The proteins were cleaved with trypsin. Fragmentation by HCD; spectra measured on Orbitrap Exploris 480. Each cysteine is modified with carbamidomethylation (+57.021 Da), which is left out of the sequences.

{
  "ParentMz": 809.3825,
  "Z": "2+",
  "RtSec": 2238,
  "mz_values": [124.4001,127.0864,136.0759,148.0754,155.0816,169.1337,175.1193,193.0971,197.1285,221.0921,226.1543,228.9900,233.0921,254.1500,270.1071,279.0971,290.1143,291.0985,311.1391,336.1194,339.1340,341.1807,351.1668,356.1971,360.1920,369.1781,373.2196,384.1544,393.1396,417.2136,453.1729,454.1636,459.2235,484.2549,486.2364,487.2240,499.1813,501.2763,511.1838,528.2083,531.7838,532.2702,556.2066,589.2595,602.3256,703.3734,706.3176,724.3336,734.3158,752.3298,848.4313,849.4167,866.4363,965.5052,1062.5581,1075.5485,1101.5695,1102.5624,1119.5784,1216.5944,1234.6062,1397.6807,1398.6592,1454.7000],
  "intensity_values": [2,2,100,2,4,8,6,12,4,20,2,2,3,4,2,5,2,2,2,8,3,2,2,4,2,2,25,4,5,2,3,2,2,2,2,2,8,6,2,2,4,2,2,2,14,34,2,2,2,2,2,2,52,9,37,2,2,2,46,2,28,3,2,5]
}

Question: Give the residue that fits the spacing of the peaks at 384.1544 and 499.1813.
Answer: Measured gap 115.0269 versus residue mass 115.0269: a match to aspartate (D).

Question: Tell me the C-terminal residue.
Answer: Arginine, R.

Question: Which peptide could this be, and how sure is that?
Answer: YGYDGPVYTTQPTR
Estimated confidence: 0.99

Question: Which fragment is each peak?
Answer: 127.0864 is internal GP-CO; 136.0759 is immonium Y; 155.0816 is internal GP; 169.1337 is internal PV-CO; 175.1193 is y1; 193.0971 is a2; 197.1285 is internal PV; 221.0921 is b2; 254.1500 is internal GPV; 270.1071 is internal DGP; 279.0971 is internal YD; 336.1194 is internal GYD; 356.1971 is y3-NH3; 360.1920 is internal PVY; 369.1781 is internal DGPV; 373.2196 is y3; 384.1544 is b3; 393.1396 is internal GYDG; 417.2136 is internal GPVY; 484.2549 is y4-NH3; 499.1813 is b4; 501.2763 is y4; 528.2083 is a5; 531.7838 is y9^2; 556.2066 is b5; 602.3256 is y5; 703.3734 is y6; 724.3336 is a7; 734.3158 is b7-H2O; 752.3298 is b7; 848.4313 is y7-H2O; 849.4167 is y7-NH3; 866.4363 is y7; 965.5052 is y8; 1062.5581 is y9; 1101.5695 is y10-H2O; 1102.5624 is y10-NH3; 1119.5784 is y10; 1216.5944 is y11-H2O; 1234.6062 is y11; 1397.6807 is y12; 1454.7000 is y13

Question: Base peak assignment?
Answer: m/z 136.0759: immonium Y, the immonium ion of tyrosine.

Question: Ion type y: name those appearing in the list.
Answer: y1, y3, y4, y5, y6, y7, y8, y9, y10, y11, y12 and y13.